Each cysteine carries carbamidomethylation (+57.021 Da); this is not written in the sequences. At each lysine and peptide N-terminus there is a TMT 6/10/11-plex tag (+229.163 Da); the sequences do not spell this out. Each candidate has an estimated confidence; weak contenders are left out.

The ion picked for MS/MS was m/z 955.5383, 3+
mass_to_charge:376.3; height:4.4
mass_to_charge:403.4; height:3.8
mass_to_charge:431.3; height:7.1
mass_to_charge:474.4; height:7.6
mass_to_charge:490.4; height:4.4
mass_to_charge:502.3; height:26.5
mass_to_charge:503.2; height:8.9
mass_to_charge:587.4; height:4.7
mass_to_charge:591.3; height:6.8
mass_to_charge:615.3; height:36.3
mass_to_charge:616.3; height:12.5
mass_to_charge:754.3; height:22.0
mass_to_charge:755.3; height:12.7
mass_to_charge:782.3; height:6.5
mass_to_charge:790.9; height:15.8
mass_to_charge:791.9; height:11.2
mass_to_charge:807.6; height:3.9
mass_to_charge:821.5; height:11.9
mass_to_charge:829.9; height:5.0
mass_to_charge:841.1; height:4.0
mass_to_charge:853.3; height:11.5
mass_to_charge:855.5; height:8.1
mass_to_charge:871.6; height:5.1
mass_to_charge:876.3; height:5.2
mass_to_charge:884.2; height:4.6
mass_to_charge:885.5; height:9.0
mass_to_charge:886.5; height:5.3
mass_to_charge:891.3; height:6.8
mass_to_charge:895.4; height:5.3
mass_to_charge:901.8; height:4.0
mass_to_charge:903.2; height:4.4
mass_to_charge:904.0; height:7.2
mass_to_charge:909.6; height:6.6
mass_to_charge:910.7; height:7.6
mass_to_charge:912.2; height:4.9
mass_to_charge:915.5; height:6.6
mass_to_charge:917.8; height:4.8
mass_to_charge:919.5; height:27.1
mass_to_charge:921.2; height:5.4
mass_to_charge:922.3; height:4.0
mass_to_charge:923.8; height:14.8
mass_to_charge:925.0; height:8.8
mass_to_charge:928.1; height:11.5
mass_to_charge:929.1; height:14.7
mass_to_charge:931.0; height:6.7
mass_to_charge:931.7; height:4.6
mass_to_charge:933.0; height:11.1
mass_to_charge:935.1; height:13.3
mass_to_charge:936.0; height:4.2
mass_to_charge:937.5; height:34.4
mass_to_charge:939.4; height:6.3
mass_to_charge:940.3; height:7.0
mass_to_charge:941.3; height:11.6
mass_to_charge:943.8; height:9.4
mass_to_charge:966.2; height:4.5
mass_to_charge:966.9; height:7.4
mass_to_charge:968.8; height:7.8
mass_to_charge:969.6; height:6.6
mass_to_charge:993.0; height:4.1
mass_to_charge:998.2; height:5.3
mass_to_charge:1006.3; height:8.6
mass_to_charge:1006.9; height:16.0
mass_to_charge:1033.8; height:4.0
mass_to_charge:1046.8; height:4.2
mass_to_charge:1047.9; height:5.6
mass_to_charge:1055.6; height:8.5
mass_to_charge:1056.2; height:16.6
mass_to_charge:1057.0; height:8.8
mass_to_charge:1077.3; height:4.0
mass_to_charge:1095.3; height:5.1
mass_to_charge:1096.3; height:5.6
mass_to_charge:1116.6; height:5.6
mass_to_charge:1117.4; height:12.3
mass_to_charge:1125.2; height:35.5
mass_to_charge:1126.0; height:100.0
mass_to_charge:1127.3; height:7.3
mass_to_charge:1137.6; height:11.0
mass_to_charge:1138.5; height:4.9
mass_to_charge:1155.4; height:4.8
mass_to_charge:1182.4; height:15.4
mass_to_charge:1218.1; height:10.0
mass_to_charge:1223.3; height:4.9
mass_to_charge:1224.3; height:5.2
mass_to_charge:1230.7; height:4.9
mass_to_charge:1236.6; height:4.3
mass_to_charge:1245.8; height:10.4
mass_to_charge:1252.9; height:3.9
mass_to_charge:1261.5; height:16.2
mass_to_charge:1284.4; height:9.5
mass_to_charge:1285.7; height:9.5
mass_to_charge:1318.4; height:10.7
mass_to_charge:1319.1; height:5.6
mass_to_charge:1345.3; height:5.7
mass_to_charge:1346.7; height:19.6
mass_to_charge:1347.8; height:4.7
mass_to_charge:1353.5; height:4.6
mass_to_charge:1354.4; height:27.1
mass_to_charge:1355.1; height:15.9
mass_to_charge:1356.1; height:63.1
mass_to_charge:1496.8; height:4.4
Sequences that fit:
1. NSAIPSELNEKQELVYTNK (99%)
Mods: only the fixed ones | Formula: C118[13C]12H213N28[15N]3O40 | Backbone bonds with an ion: 13 of 18 | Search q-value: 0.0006 | Species: Homo sapiens | Precursor neutral mass: 2863.593 Da | Stretches of unproven order: P5-N9, E13-L14
Assigned peaks: 376.3 y1; 431.3 b2; 490.4 y2; 502.3 b3; 503.2 b3 13C; 591.3 y3; 615.3 b4; 616.3 b4 13C; 754.3 y4; 755.3 y4 13C; 790.9 y9^2; 821.5 b11^2; 853.3 y5; 855.5 y10^2; 885.5 b12^2; 1006.9 b14^2; 1056.2 b15^2; 1126.0 y15^2; 1137.6 b16^2 or b9-H2O; 1182.4 y16^2; 1218.1 y17^2; 1261.5 y18^2; 1284.4 b10

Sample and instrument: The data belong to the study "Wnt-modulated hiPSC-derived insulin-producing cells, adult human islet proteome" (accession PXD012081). The biological source of the sample is Homo sapiens. Sample conditions: run type: fraction series; material: hiPSC-derived pancreatic endocrine cells and adult pancreatic islets (mixed in TMT pool); extract: basic pH reversed-phase peptide fraction. The digesting enzyme was trypsin. Run on Orbitrap Fusion, fragmented with CID. The fragment scans are low resolution (about ±0.5 m/z).